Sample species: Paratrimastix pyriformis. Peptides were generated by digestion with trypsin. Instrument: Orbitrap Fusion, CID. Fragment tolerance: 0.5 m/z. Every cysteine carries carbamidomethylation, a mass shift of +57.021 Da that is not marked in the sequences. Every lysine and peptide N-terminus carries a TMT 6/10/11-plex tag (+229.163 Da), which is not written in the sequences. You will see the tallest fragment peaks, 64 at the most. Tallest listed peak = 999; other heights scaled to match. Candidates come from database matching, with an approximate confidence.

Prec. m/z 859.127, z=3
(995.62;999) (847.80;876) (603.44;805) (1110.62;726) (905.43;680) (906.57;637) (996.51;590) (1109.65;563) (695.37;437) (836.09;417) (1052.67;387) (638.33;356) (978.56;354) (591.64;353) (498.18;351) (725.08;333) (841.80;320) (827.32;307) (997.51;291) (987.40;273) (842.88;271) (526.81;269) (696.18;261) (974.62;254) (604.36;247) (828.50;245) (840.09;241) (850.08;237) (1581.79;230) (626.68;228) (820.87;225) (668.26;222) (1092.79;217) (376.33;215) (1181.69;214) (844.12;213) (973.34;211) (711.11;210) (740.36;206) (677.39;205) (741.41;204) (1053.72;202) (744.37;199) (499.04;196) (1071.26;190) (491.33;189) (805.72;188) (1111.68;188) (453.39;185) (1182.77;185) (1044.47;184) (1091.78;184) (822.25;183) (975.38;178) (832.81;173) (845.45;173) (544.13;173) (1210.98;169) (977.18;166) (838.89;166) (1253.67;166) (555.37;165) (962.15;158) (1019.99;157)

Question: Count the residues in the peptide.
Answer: It contains 21 residues.

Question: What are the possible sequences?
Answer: NFFGPLFEATINPASHPALFR, 99%

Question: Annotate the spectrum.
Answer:
- b2, 491.33
- y10^2, 555.37
- y5, 603.44
- y5+i, 604.36
- b3, 638.33
- b10^2 or b4-H2O, 677.39
- b4, 695.37
- b11-H2O^2, 725.08
- y6, 740.36
- y7, 827.32
- y15^2, 836.09
- b6, 905.43
- b16^2, 987.40
- y9, 995.62
- y9+i, 996.51
- b7, 1052.67
- b7+i, 1053.72
- b18^2, 1071.26
- y10, 1109.65
- b8, 1181.69
- b8+i, 1182.77

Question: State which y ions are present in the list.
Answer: y5, y6, y7, y9, y10 and y15.

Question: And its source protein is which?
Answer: AMP deaminase (PAPYR_3742, A0ABQ8UNI2), residues 381 to 401.

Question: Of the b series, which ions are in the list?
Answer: b2, b3, b4, b6, b7, b8, b16 and b18.

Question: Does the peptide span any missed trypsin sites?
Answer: There are none.